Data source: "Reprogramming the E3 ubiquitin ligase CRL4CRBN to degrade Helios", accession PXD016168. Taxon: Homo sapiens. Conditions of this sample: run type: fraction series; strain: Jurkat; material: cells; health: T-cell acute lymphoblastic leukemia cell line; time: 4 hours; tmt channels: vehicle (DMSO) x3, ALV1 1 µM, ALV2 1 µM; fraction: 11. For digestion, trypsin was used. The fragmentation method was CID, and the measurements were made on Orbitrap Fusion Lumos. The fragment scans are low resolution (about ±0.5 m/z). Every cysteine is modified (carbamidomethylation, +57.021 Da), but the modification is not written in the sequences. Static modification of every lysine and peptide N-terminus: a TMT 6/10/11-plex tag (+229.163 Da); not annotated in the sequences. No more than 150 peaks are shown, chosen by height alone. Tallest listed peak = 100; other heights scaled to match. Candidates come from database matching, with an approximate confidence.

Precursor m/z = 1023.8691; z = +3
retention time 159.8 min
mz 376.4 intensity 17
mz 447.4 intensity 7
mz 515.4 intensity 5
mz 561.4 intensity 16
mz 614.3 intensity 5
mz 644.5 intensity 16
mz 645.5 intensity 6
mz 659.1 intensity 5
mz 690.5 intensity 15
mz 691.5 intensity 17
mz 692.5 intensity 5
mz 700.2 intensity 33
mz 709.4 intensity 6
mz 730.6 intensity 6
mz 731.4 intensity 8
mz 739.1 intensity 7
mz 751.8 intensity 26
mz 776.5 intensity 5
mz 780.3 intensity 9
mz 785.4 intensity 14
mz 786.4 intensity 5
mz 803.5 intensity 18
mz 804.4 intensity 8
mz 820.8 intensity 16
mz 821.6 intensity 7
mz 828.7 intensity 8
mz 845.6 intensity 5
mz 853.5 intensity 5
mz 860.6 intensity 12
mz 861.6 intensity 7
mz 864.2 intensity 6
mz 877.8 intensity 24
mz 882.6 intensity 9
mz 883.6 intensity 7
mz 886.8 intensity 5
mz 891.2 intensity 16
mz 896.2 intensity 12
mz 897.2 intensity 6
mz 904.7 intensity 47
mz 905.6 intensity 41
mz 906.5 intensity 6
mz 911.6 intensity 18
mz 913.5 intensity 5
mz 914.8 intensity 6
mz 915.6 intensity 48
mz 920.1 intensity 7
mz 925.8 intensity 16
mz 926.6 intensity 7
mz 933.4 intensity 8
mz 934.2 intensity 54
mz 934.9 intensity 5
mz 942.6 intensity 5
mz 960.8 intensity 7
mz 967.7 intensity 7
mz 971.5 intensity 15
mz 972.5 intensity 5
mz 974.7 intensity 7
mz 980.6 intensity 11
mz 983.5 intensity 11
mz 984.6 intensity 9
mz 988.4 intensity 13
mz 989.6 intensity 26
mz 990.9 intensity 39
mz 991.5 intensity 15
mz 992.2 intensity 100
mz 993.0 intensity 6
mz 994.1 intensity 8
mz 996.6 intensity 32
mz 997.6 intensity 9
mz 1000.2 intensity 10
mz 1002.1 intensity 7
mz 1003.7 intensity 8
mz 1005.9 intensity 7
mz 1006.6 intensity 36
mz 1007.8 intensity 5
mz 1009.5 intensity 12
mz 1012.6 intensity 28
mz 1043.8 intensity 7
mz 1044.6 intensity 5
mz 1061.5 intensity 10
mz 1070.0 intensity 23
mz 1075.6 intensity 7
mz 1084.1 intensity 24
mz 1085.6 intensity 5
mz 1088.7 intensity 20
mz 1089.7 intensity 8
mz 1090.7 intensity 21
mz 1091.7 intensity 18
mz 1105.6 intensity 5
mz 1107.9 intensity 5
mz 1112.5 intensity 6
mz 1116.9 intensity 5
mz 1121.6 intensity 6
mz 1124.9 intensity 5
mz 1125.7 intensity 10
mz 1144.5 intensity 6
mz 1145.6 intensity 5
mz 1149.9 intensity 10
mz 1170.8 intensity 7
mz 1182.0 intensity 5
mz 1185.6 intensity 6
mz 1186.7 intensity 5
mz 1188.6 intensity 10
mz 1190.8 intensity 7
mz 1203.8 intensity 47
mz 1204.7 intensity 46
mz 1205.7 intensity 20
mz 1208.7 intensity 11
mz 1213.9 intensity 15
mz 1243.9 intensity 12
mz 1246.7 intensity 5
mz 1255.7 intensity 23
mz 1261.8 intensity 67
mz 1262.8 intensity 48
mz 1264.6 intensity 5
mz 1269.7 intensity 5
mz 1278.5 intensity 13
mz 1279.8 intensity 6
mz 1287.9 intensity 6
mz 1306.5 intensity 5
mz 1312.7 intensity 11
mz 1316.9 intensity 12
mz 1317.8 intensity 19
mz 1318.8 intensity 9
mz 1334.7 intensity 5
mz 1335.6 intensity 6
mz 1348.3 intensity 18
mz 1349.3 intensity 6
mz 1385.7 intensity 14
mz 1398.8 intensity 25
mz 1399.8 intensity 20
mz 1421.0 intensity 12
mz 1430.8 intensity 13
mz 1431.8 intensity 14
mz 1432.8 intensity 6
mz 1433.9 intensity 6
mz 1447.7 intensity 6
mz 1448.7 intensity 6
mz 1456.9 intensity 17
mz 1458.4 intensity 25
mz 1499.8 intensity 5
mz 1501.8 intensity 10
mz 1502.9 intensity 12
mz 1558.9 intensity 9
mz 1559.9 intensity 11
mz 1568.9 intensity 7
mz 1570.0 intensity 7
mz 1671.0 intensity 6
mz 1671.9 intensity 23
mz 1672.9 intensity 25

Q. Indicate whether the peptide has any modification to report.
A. Negative.

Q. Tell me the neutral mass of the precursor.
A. 3068.585 Da, the result of (m/z minus 1.00728) times 3.

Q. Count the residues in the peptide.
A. Length: 24 residues.

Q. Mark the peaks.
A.
376.4	y1
447.4	y2
515.4	b3
561.4	y3
644.5	b4
645.5	b4 isotope
690.5	y4
700.2	y10++
731.4	b5
751.8	b12++
803.5	y5
804.4	y5 isotope
820.8	y13++
860.6	b6
861.6	b6 isotope
877.8	y14++
896.2	b15-H2O++
904.7	y6 or b15++
934.2	y15++
989.6	b7
990.9	b17++
991.5	y16++
1088.7	b8
1089.7	b8 isotope
1090.7	y7
1105.6	y18++
1185.6	b9-H2O
1190.8	b20++
1203.8	b9
1204.7	y8
1205.7	y8 isotope
1213.9	y20++
1261.8	y9
1262.8	y9 isotope
1278.5	y21++
1316.9	b10
1398.8	y10
1399.8	y10 isotope
1430.8	b11
1431.8	b11 isotope
1501.8	b12
1558.9	b13
1559.9	b13 isotope
1568.9	y12
1570.0	y12 isotope
1671.9	b14
1672.9	b14 isotope

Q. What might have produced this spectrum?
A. ATLESEEVDLNAGLHGNWTLENAK 99%